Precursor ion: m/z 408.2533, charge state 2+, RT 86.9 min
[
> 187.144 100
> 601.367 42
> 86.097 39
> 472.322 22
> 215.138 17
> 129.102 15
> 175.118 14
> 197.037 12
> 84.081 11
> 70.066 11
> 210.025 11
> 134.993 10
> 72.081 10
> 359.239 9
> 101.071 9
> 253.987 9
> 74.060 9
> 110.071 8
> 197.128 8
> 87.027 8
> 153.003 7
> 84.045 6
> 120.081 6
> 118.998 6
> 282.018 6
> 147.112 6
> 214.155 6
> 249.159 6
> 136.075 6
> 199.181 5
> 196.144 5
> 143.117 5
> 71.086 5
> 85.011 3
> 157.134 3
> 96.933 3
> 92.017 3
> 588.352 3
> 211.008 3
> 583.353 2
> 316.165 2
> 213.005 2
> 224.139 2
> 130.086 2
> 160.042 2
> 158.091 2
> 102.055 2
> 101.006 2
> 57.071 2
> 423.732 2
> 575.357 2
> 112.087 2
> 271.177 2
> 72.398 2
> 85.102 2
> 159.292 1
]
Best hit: TLELALR (95%)
Mods: none
Calculated monoisotopic mass: 814.4913 Da
Intensity explained: 55%
Precursor neutral mass: 814.492 Da
Stretches of unproven order: T1-L2, A5-L6
Assignments:
m/z 74.060: a1
m/z 84.045: immonium E-H2O
m/z 86.097: immonium L/I
m/z 102.055: immonium E
m/z 112.087: immonium R-NH3
m/z 158.091: y1-NH3
m/z 175.118: y1
m/z 187.144: a2
m/z 197.128: b2-H2O
m/z 215.138: b2
m/z 271.177: y2-NH3
m/z 359.239: y3
m/z 472.322: y4
m/z 583.353: y5-H2O
m/z 601.367: y5

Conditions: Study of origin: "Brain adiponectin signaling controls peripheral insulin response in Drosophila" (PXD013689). Organism(s): Drosophila melanogaster. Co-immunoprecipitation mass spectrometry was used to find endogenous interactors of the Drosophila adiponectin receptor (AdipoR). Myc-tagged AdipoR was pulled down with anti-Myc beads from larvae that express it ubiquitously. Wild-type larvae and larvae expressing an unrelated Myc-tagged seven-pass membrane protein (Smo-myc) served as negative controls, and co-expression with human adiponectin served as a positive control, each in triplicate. Conditions of this sample: material: whole larvae lysate; extract: anti-Myc immunoprecipitation. The peptides come from proteins digested with trypsin. Acquisition instrument: Q Exactive.